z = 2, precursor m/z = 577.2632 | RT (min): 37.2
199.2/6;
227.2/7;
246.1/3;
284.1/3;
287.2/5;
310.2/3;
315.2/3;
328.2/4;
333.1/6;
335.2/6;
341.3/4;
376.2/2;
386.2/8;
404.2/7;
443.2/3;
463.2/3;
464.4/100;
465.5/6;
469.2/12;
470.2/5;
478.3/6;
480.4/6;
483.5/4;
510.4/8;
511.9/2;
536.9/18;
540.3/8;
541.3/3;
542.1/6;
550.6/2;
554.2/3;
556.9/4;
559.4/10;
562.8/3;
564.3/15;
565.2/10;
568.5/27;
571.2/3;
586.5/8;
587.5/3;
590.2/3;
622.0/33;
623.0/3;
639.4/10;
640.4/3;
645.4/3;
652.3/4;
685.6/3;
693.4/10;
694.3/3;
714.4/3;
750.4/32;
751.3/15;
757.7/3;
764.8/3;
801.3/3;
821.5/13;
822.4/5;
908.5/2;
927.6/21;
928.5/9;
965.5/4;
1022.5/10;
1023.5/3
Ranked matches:
#1 MGGSAGETQSTK	99%
Mods: none | Elemental formula: C44H76N14O20S | Matched intensity: 34% | Bonds covered: 9 of 11 | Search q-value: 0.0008 | From protein: Methylmalonyl-CoA carboxyltransferase (H641_04588, U1EZ43) | Protein positions: 108-119
Fragment annotation: 335.2 is y3; 463.2 is y4; 564.3 is y5; 693.4 is y6; 750.4 is y7; 821.5 is y8; 908.5 is y9; 965.5 is y10; 1022.5 is y11; 246.1 is b3; 333.1 is b4; 404.2 is b5; 590.2 is b7; 315.2 is b4-18; 386.2 is b5-18; 443.2 is b6-18; 801.3 is b9-18; 376.2 is a5; 568.5 is prec-18^2; 694.3 is y6 iso1; 751.3 is y7 iso1; 822.4 is y8 iso1; 1023.5 is y11 iso1

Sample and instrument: Material from Cutibacterium granulosum DSM 20700 was analysed. Proteolysis was carried out with trypsin. Fragment spectra were generated by CID and measured on Orbitrap Fusion Lumos. Expect fragment mass errors of up to 0.5 m/z.